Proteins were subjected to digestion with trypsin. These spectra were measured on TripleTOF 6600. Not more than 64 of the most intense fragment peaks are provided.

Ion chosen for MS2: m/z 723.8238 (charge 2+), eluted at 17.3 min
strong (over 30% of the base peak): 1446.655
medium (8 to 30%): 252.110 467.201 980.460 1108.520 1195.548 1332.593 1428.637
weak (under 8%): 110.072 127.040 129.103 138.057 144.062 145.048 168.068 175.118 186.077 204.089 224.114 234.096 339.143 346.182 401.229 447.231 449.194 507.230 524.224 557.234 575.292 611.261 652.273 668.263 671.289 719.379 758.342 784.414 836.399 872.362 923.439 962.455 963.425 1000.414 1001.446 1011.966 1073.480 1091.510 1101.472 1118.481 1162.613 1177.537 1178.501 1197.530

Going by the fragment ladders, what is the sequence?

The precursor ion (m/z 723.8238, charge 2+) has a neutral mass of 1445.633 Da.

y series, C-terminal end first, starting from the mass of water plus a proton (19.018):
y1 175.118: +156.100 = R
y3 346.182: +171.064 = maybe G + N; order not shown
y4 447.231: +101.049 = T
y5 575.292: +128.061 = Q
y? 836.399: +261.107 = maybe F + N; order not shown
y? 923.439: +87.040 = S
y? 980.460: +57.021 = G
y? 1108.520: +128.060 = Q
y? 1195.548: +87.028 = S
y? 1332.593: +137.045 = H
From the last y ion to the intact peptide (MH+): 114.05 = perhaps N, or G + G

b series, N-terminal end first, starting from the mass of a proton (1.007):
b? 252.110: +251.103 = maybe H + N; order not shown
b? 339.143: +87.033 = S
b? 467.201: +128.058 = Q
b? 524.224: +57.023 = G
b? 611.261: +87.037 = S
b? 668.263: +57.002 = G
b? 872.362: +204.099 = maybe F + G; order not shown
b? 1000.414: +128.052 = Q
b? 1101.472: +101.058 = T
MH+ - H2O - last b ion: 327.16 = a gap of unknown composition

These steps get as far as [gap 114.05]HSQGSG[gap 204.099]QT[gap 171.064]R, leaving the gaps open.

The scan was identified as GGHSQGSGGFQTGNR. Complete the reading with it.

- GG: calculated 114.043, observed 114.05
- GF: calculated 204.090, observed 204.099
- GN: calculated 171.064, observed 171.064
Whole peptide: calculated 1445.640 Da, measured 1445.633.

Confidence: 99%
Assignments: 110.072 = Imm-H, 175.118 = y1, 224.114 = a3, 234.096 = b3-H2O, 252.110 = b3, 339.143 = b4, 346.182 = y3, 447.231 = y4, 449.194 = b5-H2O, 467.201 = b5, 524.224 = b6, 575.292 = y5, 611.261 = b7, 668.263 = b8, 836.399 = y8, 872.362 = b10, 923.439 = y9, 962.455 = y10-H2O, 963.425 = y10-NH3, 980.460 = y10, 1000.414 = b11, 1073.480 = a12, 1101.472 = b12, 1108.520 = y11, 1177.537 = y12-H2O, 1178.501 = y12-NH3, 1195.548 = y12, 1332.593 = y13, 1446.655 = precursor